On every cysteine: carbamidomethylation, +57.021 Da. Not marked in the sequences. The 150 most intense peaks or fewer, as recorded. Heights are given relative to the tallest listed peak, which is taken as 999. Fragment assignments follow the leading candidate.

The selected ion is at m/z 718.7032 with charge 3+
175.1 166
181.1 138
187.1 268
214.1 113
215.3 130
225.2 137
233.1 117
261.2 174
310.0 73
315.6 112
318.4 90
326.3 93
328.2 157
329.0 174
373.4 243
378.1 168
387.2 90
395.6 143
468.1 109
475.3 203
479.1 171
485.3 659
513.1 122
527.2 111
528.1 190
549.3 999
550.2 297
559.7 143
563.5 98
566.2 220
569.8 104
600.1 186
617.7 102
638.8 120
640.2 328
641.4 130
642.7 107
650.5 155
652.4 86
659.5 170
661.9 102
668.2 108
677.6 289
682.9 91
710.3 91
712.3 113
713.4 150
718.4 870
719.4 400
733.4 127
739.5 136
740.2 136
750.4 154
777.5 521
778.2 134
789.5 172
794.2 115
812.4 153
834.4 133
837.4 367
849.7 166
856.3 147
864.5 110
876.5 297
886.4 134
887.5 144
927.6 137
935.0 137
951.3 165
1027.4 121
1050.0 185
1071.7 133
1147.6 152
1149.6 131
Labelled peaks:
ion	m/z
y(5)	549.3
y(7) +DL	777.5
y(8) +V	876.5
y(12)++	659.5
b(2) +IF	261.2
b(7)	837.4
b(7)-H3PO4	739.5
b(10)-H2O	1147.6
y(5) 13C	550.2
ID: IFS(ph)PNVVNLTLVDLPGM(ox)TK [weak, 60%]; alternatively IFSPNVVNLT(ph)LVDLPGM(ox)TK [weak, 40%]
The site of the modification is ambiguous.
Organism: Homo sapiens

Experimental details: Source species: Homo sapiens. Recorded for this sample: material: purified recombinant Drp1 protein; extract: in-gel trypsin digest. MS used: Orbitrap Fusion. Fragments were measured at unit resolution, so match them within 0.5 m/z.